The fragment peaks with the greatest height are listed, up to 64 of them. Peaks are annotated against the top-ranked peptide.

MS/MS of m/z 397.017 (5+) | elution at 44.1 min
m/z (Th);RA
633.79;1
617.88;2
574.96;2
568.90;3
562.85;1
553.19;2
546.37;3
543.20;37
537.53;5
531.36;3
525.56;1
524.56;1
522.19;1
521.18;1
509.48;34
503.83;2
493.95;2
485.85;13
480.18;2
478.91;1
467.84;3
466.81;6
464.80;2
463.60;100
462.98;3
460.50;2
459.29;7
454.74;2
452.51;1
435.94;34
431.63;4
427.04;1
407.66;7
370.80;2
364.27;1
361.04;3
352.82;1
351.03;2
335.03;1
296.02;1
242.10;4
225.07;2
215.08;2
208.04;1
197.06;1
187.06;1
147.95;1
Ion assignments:
225.07  b_2-NH3
242.10  b_2
485.85  y_13+++
509.48  y_14+++
543.20  y_15+++
568.90  b_11++
Best match: LQITAGRHGDSVRNSKIE
How sure: 99%
Modifications: none | Chemical formula: C82H141N29O28 | Share of listed intensity explained: 30% | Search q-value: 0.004 | Species: Homo sapiens | Neutral mass: 1980.049 Da

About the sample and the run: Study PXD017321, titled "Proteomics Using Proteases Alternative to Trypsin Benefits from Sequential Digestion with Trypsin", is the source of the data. The sample was sourced from Schizosaccharomyces pombe OY26. Sample details: strain: oy26; material: whole cell lysate; extract: in-gel digest with GluC. Proteins were proteolysed with Glu-C. The fragmentation method was CID, and the measurements were made on LTQ Orbitrap Elite. Fragment masses are of low resolution, good to about 0.5 m/z.